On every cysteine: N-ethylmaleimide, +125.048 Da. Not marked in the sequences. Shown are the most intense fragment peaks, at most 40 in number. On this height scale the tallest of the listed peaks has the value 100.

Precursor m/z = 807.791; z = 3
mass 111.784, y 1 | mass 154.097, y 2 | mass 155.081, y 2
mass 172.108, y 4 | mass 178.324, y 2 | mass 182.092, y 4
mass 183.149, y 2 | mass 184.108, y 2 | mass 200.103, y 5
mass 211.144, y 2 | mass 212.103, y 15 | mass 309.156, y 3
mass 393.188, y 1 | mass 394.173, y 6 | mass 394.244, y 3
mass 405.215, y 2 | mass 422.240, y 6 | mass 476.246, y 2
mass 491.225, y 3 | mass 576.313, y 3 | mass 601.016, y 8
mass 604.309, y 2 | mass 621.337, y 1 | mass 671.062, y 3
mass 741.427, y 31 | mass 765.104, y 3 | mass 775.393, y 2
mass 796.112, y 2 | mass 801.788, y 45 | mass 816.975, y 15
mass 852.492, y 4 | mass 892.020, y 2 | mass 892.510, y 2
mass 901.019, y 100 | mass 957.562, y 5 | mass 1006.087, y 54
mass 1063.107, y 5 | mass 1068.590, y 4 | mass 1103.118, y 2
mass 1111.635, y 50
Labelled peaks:
476.246: y5
775.393: y8
816.975: y16 2+
901.019: y18 2+
957.562: y19 2+
1006.087: y20 2+
1063.107: y21 2+
1111.635: y22 2+
741.427: y22 3+
765.104: y23 3+
200.103: b2
621.337: b6
852.492: b17 2+
892.020: y18-H2O 2+
892.510: y18-NH3 2+
1103.118: y22-NH3 2+
182.092: b2-H2O
393.188: b4-H2O
394.173: b4-NH3
491.225: b5-NH3
604.309: b6-NH3
172.108: a2
801.788: p-H2O 3+
183.149: int PL-CO
184.108: int PN-CO
211.144: int PL
212.103: int PN
309.156: int PNP
422.240: int PNPL
Potential peptides:
* QAPNPLPAPPRPLLALGLEGSANK (prob. 0.90)
Monoisotopic mass: 2420.3540 Da; Bonds covered: 10 of 23; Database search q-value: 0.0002; Taxon: Rhodotorula toruloides; Neutral mass: 2420.351 Da

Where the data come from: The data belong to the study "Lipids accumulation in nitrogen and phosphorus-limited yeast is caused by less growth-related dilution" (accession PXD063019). Species in the dataset: Yarrowia lipolytica and Rhodotorula toruloides. The sample: strain: IFO0880; material: cells; method: label-free data-dependent acquisition, Orbitrap Fusion Lumos. The proteins were cleaved with trypsin. The peptide ions were fragmented by HCD.